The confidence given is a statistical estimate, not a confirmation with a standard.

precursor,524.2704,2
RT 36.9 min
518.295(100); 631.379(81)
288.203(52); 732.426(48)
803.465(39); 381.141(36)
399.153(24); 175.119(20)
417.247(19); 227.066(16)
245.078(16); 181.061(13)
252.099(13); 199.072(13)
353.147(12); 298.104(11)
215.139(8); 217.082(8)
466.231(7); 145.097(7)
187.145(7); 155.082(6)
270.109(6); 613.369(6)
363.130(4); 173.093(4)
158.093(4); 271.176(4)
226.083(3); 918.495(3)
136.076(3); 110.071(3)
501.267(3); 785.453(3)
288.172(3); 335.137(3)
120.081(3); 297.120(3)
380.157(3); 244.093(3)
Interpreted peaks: 175.119 is y1 +R | 288.203 is y2 +L | 417.247 is y3 +E | 518.295 is y4 +T | 631.379 is y5 +L | 732.426 is y6 +T | 803.465 is y7 +A | 918.495 is y8 +N(+0.98) | 245.078 is b2 +EN(+0.98) | 158.093 is y1-NH3 | 271.176 is y2-NH3 | 501.267 is y4-NH3 | 613.369 is y5-H2O | 785.453 is y7-H2O | 227.066 is b2-H2O | 298.104 is b3-H2O | 399.153 is b4-H2O | 217.082 is a2 | 145.097 is AT-CO internal | 155.082 is AT-H2O internal | 173.093 is AT internal | 187.145 is TL-CO internal | 215.139 is TL internal
Match: EN(+0.98)ATLTELR (secure)
Modifications: deamidation on N2
Elemental formula: C43H74N12O18
Precursor error: +1.8 ppm
Matched intensity: 79%
Taxon: Homo sapiens

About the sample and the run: The sample was taken from Homo sapiens. Protease for the digest: trypsin. Spectra were acquired by HCD fragmentation.